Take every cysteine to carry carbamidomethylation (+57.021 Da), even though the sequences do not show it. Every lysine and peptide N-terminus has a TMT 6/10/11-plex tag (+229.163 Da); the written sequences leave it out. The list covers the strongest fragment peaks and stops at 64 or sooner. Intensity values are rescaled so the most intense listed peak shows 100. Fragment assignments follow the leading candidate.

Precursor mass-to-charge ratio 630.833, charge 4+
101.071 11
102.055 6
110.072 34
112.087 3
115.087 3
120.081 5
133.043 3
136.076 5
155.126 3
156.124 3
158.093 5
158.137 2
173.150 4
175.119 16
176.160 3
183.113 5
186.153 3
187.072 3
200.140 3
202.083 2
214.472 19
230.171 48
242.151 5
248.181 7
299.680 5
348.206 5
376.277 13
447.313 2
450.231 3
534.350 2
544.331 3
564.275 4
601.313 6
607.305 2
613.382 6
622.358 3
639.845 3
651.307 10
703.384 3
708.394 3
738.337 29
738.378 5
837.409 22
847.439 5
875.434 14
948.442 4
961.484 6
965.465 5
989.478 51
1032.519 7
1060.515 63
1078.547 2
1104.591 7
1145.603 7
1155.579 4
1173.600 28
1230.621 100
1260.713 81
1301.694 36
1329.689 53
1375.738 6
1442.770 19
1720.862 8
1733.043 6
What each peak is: 1230.621: b9, 1060.515: b7, 1329.689: b10, 989.478: b6, 230.171: tag ion, 1301.694: a10, 110.072: H immonium, 738.337: y7, 1173.600: b8, 837.409: y8, 1442.770: b11, 175.119: y1, 875.434: b5, 101.071: Q immonium, 651.307: y6, 1032.519: a7, 1145.603: a8, 601.313: b3, 961.484: a6, 102.055: E immonium, 242.151: internal-LQ, 847.439: a5, 738.378: b4, 965.465: y9, 158.093: y1-NH3, 1155.579: b8-H2O, 564.275: y5, 948.442: y9-NH3, 112.087: R-NH3 immonium, 450.231: y4, 607.305: b9-NH3²⁺, 202.083: internal-SN, 1078.547: y10
Call: NQEHHNALGVILQVSSNSTSR 0.99
Mods: only the fixed ones; Calculated monoisotopic mass: 2519.3044 Da; Neutral mass: 2519.303 Da

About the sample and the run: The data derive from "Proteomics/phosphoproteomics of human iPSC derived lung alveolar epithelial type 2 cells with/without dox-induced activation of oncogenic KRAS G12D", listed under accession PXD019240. Source organism: Homo sapiens. Digestion was done with trypsin. Mass spectrometer used: Q Exactive HF-X. Where isotope peaks gave a fragment's charge, it was converted to its singly charged m/z.